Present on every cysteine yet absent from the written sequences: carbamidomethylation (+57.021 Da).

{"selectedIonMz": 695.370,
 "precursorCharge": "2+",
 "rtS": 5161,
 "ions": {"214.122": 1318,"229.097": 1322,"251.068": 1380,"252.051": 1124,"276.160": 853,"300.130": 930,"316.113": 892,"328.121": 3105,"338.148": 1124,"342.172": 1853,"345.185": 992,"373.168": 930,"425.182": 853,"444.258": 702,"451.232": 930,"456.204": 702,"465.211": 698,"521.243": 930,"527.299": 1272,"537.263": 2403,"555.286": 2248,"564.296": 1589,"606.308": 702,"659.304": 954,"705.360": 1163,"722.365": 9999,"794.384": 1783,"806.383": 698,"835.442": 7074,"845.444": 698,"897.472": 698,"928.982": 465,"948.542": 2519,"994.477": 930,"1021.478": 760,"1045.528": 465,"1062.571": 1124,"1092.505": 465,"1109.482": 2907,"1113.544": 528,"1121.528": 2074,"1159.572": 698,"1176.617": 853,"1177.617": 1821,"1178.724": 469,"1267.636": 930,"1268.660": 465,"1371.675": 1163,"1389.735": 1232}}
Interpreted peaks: {"564.296": "y5", "722.365": "y7 +GT", "835.442": "y8 +I", "948.542": "y9 +L", "1062.571": "y10 +N", "1176.617": "y11 +N", "214.122": "b2 +NV", "555.286": "b5 +NNL", "1045.528": "y10-NH3", "1159.572": "y11-NH3", "425.182": "b4-NH3", "994.477": "b10-NH3", "527.299": "a5", "1389.735": "p", "229.097": "int. NN"}
Call: NVNNLIGTGQFGR [high, 99%]
Mods: none; Formula: C59H96N20O19; Theoretical neutral mass: 1388.7161 Da; Matched intensity: 47%; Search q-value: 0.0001; Protein: Large ribosomal subunit protein bL21m (mrpl21.L, Q3KPT2); Protein positions: 78-90; Neutral mass: 1388.725 Da

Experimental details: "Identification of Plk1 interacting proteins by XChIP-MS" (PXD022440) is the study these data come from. The sample was sourced from Xenopus laevis. Proteins were digested with trypsin. Mass spectrometer used: TripleTOF 4600.